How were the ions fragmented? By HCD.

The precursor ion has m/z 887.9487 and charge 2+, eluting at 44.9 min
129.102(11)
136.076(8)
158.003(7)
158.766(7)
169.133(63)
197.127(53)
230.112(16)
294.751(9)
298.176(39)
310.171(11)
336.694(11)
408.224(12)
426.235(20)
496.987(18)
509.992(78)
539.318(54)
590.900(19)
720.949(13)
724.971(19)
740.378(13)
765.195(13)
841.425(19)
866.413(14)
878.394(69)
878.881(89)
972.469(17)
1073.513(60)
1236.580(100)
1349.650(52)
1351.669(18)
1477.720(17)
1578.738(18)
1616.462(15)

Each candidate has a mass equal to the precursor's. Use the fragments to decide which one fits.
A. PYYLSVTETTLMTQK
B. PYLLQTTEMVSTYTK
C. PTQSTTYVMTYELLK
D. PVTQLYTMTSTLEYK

Which one? D, PVTQLYTMTSTLEYK. For the b and y ions, the match counts are 0 for A, 0 for B, 0 for C and 12 for D.

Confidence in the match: confident
Annotation: y(10) = 1236.580, a(2) = 169.133, y(9) = 1073.513, b(5) = 539.318, b(2) = 197.127, y(11) = 1349.650, b(3) = 298.176, b(4) = 426.235, y(7) = 841.425, y(12) = 1477.720, y(8) = 972.469, internal TQ = 230.112, y(6) = 740.378, b(4)-H2O = 408.224, y(1)-H2O = 129.102, y(2) = 310.171, imm Y = 136.076